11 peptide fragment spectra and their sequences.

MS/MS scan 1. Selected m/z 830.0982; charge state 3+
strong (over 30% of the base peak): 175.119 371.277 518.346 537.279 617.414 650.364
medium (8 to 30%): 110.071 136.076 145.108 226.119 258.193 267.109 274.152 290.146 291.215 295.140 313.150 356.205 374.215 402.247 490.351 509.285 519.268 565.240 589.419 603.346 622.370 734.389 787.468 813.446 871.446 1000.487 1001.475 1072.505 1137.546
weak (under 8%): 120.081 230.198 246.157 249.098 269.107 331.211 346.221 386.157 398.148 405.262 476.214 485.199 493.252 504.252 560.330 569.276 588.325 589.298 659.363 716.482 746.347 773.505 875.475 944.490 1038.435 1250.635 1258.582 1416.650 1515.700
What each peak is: 175.119 y1 +R, 290.146 y2 +D, 603.346 y5 +VIT, 734.389 y6 +M, 871.446 y7 +H, 1000.487 y8 +E, 1137.546 y9 +H, 569.276 y9++, 1250.635 y10 +I, 374.215 b3 +(+144.10)-AGT, 537.279 b4 +Y, 650.364 b5 +L, 875.475 b7 +PQ, 356.205 b3-H2O, 519.268 b4-H2O, 944.490 b8-H2O, 346.221 a3, 509.285 a4, 622.370 a5, 295.140 int(PQS-H2O), 313.150 int(PQS), 398.148 int(EHM), 476.214 int(PQSY), 589.298 int(PQSYL), 110.071 imm(H), 136.076 imm(Y), 145.108 whole tag
Leading candidate: (+144.10)-AGTYLPQSYLIHEHMVITDR, 0.99

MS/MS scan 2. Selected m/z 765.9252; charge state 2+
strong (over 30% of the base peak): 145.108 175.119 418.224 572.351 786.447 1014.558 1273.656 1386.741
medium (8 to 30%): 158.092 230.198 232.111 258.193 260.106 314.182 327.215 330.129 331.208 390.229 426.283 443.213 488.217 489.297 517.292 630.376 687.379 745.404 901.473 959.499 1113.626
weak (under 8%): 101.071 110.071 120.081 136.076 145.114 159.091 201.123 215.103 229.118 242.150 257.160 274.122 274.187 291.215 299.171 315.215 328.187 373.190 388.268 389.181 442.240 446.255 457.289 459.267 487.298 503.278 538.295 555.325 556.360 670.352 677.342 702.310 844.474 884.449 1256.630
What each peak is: 175.119 y1 +R, 274.187 y2 +V, 331.208 y3 +G, 459.267 y4 +Q, 572.351 y5 +L, 687.379 y6 +D, 786.447 y7 +V, 901.473 y8 +D, 1014.558 y9 +L, 1113.626 y10 +V, 1273.656 y11 +C(+57.02), 258.193 b1 +(+144.10)-I, 418.224 b2 +C(+57.02), 517.292 b3 +V, 630.376 b4 +L, 745.404 b5 +D, 844.474 b6 +V, 959.499 b7 +D, 158.092 y1-NH3, 257.160 y2-NH3, 314.182 y3-NH3, 442.240 y4-NH3, 555.325 y5-NH3, 670.352 y6-NH3, 884.449 y8-NH3, 1256.630 y11-NH3, 230.198 a1, 390.229 a2, 489.297 a3, 201.123 int(LD-CO), 215.103 int(DV), 229.118 int(LD), 232.111 int(C(+57.02)V-CO), 242.150 int(LQ), 260.106 int(C(+57.02)V), 299.171 int(LQG), 328.187 int(VLD), 330.129 int(DVD), 373.190 int(C(+57.02)VL), 443.213 int(LDVD), 488.217 int(C(+57.02)VLD), 101.071 imm(Q), 145.108 whole tag
Leading candidate: (+144.10)-IC(+57.02)VLDVDLQGVR, 0.99

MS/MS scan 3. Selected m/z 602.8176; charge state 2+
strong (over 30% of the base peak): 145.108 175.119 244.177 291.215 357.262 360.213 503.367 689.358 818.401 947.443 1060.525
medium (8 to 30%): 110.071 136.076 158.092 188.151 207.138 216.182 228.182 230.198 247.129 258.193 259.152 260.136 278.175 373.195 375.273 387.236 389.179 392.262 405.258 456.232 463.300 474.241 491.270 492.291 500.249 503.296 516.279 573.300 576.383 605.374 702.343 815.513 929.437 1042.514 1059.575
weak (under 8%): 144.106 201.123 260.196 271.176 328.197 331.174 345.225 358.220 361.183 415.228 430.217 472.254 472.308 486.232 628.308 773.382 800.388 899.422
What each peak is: 175.119 y1 +R, 345.225 y3 +GL, 503.296 y5 +AS, 689.358 y7 +GE, 818.401 y8 +E, 947.443 y9 +E, 258.193 b1 +(+144.10)-L, 387.236 b2 +E, 516.279 b3 +E, 573.300 b4 +G, 702.343 b5 +E, 773.382 b6 +A, 158.092 y1-NH3, 271.176 y2-NH3, 328.197 y3-NH3, 415.228 y4-NH3, 800.388 y8-H2O, 929.437 y9-H2O, 899.422 b8-H2O, 230.198 a1, 145.108 whole tag
Leading candidate: (+144.10)-LEEGEASGLR, 0.99

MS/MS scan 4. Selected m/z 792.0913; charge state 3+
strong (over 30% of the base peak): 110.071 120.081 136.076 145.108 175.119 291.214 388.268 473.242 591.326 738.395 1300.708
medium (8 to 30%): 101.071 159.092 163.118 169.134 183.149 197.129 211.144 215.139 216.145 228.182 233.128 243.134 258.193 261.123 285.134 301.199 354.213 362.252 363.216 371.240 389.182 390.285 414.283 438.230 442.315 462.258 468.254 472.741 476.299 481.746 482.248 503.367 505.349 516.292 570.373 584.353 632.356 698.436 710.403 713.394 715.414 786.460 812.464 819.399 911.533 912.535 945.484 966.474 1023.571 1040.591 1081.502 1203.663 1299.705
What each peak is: 175.119 y1 +R, 371.240 y3 +PV, 584.353 y5 +VN, 713.394 y6 +E, 812.464 y7 +V, 911.533 y8 +V, 1299.705 y11 +PYQ, 216.145 b1 +(+144.10)-A, 363.216 b2 +F, 476.299 b3 +L, 591.326 b4 +D, 738.395 b5 +F, 438.230 b6++ +H, 481.746 b7++ +S, 354.213 y3-NH3, 468.254 y4-NH3, 472.741 b7-H2O++, 710.403 a5, 169.134 int(PV-CO), 183.149 int(LP-CO), 197.129 int(PV), 211.144 int(LP), 233.128 int(PY-CO), 261.123 int(PY), 285.134 int(FH), 389.182 int(PYQ), 101.071 imm(Q), 110.071 imm(H), 120.081 imm(F), 136.076 imm(Y), 145.108 whole tag
Leading candidate: (+144.10)-AFLDFHSLPYQVVEVNPVR, 0.99

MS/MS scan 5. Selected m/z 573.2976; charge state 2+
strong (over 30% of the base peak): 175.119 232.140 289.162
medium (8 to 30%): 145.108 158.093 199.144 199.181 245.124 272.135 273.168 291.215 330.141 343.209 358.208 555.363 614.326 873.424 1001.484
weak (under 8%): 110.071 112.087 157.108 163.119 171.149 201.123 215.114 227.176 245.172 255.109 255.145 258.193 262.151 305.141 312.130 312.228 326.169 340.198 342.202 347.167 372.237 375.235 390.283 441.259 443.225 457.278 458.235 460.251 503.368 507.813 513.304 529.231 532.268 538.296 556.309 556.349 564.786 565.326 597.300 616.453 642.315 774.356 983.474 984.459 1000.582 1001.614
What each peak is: 175.119 y1 +R, 289.162 y2 +N, 614.326 y5 +PLD, 774.356 y6 +C(+57.02), 873.424 y7 +V, 273.168 b1 +(+144.10)-Q, 372.237 b2 +V, 532.268 b3 +C(+57.02), 157.108 y1-H2O, 158.093 y1-NH3, 272.135 y2-NH3, 597.300 y5-NH3, 245.172 a1, 564.786 precursor-NH3++, 326.169 int(PLD), 112.087 imm(R-NH3), 145.108 whole tag
Leading candidate: (+144.10)-QVC(+57.02)PLDNR, 0.99

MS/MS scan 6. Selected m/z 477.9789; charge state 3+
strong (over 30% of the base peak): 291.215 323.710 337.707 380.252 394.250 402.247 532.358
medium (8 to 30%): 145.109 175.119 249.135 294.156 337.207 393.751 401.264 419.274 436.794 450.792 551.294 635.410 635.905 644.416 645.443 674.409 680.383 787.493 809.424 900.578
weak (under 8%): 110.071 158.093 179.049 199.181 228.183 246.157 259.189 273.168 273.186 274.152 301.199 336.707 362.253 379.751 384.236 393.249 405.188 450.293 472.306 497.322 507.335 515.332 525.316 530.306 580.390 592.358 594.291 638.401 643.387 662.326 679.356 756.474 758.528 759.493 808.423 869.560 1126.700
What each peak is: 291.215 y1 +K(+144.10), 419.274 y2 +Q, 532.358 y3 +L, 645.443 y4 +L, 758.528 y5 +L, 580.390 y7++ +K(+144.10)E, 273.168 b1 +(+144.10)-Q, 273.186 b2++ +K(+144.10), 674.409 b3 +E, 337.707 b3++, 787.493 b4 +L, 394.250 b4++, 900.578 b5 +L, 450.792 b5++, 507.335 b6++ +L, 401.264 y2-H2O, 402.247 y2-NH3, 515.332 y3-NH3, 869.560 y6-H2O, 759.493 a4, 472.306 precursor-NH3+++, 145.109 whole tag
Leading candidate: (+144.10)-QK(+144.10)ELLLQK(+144.10), 0.99

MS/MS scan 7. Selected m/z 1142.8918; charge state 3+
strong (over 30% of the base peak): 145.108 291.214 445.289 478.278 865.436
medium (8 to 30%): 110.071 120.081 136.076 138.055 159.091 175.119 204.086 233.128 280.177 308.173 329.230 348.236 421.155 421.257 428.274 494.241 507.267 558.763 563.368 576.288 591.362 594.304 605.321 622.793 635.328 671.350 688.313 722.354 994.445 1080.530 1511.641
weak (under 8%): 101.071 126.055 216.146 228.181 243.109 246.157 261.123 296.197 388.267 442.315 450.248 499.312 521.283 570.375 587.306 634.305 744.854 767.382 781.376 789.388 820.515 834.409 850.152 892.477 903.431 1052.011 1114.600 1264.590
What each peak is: 291.214 y1 +K(+144.10), 428.274 y2 +H, 499.312 y3 +A, 1114.600 y9, 216.146 b1 +(+144.10)-A, 450.248 b3 +YA, 521.283 b4 +A, 635.328 b5 +N, 722.354 b6 +S, 494.241 b8++ +HQ, 558.763 b9++ +E, 622.793 b10++ +Q, 688.313 b11++ +M, 744.854 b12++ +L, 101.071 imm(Q), 110.071 imm(H), 120.081 imm(F), 136.076 imm(Y), 145.108 whole tag
Leading candidate: (+144.10)-AYAANSHQEQMLAQYVESFTQGSIEAHK(+144.10), 0.99

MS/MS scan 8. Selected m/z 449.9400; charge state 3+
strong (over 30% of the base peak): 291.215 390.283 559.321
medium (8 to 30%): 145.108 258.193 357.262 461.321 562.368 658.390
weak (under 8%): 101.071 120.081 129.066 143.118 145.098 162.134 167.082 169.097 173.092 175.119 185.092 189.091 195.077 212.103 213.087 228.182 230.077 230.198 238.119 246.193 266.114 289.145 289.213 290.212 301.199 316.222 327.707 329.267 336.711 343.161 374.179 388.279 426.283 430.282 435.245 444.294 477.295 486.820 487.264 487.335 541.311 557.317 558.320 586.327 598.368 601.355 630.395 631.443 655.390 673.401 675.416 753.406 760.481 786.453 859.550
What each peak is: 291.215 y1 +K(+144.10), 390.283 y2 +V, 461.321 y3 +A, 562.368 y4 +T, 258.193 b1 +(+144.10)-L, 357.262 b2 +V, 444.294 b3 +S, 559.321 b4 +D, 658.390 b5 +V, 786.453 b6 +Q, 673.401 y5-NH3, 336.711 y5-H2O++, 426.283 b3-H2O, 541.311 b4-H2O, 230.198 a1, 329.267 a2, 630.395 a5, 145.098 int(TA-CO), 173.092 int(TA), 343.161 int(DVQ), 101.071 imm(Q), 145.108 whole tag
Leading candidate: (+144.10)-LVSDVQTAVK(+144.10), 0.99

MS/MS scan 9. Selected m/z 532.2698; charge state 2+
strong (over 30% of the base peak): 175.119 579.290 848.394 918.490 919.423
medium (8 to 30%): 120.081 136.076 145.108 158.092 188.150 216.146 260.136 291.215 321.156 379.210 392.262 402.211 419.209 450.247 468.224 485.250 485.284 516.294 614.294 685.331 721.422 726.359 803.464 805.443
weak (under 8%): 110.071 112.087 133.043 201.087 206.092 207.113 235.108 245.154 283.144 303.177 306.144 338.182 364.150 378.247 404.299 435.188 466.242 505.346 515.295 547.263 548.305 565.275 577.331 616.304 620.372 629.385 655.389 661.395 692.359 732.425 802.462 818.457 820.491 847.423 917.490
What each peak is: 175.119 y1 +R, 338.182 y2 +Y, 485.250 y3 +F, 614.294 y4 +E, 685.331 y5 +A, 848.394 y6 +Y, 216.146 b1 +(+144.10)-A, 379.210 b2 +Y, 450.247 b3 +A, 579.290 b4 +E, 726.359 b5 +F, 158.092 y1-NH3, 321.156 y2-NH3, 468.224 y3-NH3, 188.150 a1, 201.087 int(AE), 207.113 int(YA-CO), 235.108 int(YA), 364.150 int(YAE), 112.087 imm(R-NH3), 120.081 imm(F), 136.076 imm(Y), 145.108 whole tag
Leading candidate: (+144.10)-AYAEFYR, 0.99

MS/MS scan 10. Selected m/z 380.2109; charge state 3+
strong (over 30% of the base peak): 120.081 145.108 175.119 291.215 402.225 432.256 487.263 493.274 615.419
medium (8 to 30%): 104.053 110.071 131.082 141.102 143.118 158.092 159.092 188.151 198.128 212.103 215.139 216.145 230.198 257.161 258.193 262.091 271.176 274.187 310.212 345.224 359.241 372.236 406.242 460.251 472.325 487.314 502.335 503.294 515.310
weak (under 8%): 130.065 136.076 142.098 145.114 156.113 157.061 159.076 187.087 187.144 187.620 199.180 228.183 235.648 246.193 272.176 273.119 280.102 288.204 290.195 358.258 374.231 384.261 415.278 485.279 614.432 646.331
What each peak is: 291.215 y1 +K(+144.10), 406.242 y2 +D, 493.274 y3 +S, 216.145 b1 +(+144.10)-A, 402.225 b2 +W, 515.310 b3 +L, 274.187 y1-NH3, 188.151 a1, 374.231 a2, 487.314 a3, 104.053 imm(M), 159.092 imm(W), 145.108 whole tag
Leading candidate: (+144.10)-AWLMSDK(+144.10), 0.95

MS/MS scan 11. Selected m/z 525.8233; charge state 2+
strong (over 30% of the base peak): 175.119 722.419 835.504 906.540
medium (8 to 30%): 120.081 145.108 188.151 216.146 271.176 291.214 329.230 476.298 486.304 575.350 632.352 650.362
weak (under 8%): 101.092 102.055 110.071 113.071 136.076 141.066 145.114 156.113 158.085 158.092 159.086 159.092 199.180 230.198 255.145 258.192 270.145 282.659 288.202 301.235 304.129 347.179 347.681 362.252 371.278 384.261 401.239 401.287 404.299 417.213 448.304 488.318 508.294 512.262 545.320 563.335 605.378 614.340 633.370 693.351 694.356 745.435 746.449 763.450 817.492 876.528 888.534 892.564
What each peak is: 175.119 y1 +R, 288.202 y2 +L, 401.287 y3 +L, 488.318 y4 +S, 575.350 y5 +S, 722.419 y6 +F, 835.504 y7 +L, 216.146 b1 +(+144.10)-A, 329.230 b2 +L, 476.298 b3 +F, 563.335 b4 +S, 650.362 b5 +S, 763.450 b6 +L, 876.528 b7 +L, 158.092 y1-NH3, 271.176 y2-NH3, 384.261 y3-NH3, 817.492 y7-H2O, 545.320 b4-H2O, 632.352 b5-H2O, 745.435 b6-H2O, 188.151 a1, 301.235 a2, 448.304 a3, 401.239 int(SSLL), 120.081 imm(F), 145.108 whole tag
Leading candidate: (+144.10)-ALFSSLLR, 0.99

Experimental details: Sample species: Mus musculus. Sample conditions: material: sperm; itraq mix: Cmtm4 knockout and wild type. Proteolytic enzyme: trypsin. Tandem mass spectra were obtained on Q Exactive.